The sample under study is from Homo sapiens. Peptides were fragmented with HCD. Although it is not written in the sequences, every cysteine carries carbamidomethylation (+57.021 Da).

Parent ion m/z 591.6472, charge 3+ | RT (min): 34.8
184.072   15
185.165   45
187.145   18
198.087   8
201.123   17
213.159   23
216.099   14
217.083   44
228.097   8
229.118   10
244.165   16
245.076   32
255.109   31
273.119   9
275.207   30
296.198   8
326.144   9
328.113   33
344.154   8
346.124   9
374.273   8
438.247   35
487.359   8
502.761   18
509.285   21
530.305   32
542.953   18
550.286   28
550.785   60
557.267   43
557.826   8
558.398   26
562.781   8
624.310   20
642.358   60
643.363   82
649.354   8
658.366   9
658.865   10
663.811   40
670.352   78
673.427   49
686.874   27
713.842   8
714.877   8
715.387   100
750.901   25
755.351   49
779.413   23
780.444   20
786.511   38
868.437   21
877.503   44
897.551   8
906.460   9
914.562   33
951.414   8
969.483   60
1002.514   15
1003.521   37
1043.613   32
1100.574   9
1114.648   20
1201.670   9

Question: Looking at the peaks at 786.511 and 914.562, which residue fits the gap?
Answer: Between the peaks lies a gap of 128.051, matching glutamine (Q), for which the residue mass is 128.059.

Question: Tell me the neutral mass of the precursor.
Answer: The value is 1771.920 Da, the product of (m/z − 1.00728) and 3.

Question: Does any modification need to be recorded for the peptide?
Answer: Nope.

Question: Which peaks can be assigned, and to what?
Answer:
275.207	y2 +KK
374.273	y3 +V
487.359	y4 +L
558.398	y5 +A
673.427	y6 +D
786.511	y7 +L
914.562	y8 +Q
1043.613	y9 +E
1114.648	y10 +A
557.826	y10^2
1201.670	y11 +S
658.366	y13^2 +GG
686.874	y14^2 +G
715.387	y15^2 +G
750.901	y16^2 +A
779.413	y17^2 +G
216.099	b3 +AGS
273.119	b4 +G
344.154	b5 +A
897.551	y8-17
649.354	y13-18^2
198.087	b3-18
255.109	b4-18
326.144	b5-18
658.865	y13^2 iso1

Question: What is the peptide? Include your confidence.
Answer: AGSGAGGGGSAEQLDALVKK
Estimated confidence: 99%

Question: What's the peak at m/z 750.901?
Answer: m/z 750.901 is labelled y16^2, which refers to the last 16 residues (AGGGGSAEQLDALVKK), charge 2+.

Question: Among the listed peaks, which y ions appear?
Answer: y2, y3, y4, y5, y6, y7, y8, y9, y10, y11, y13, y14, y15, y16 and y17.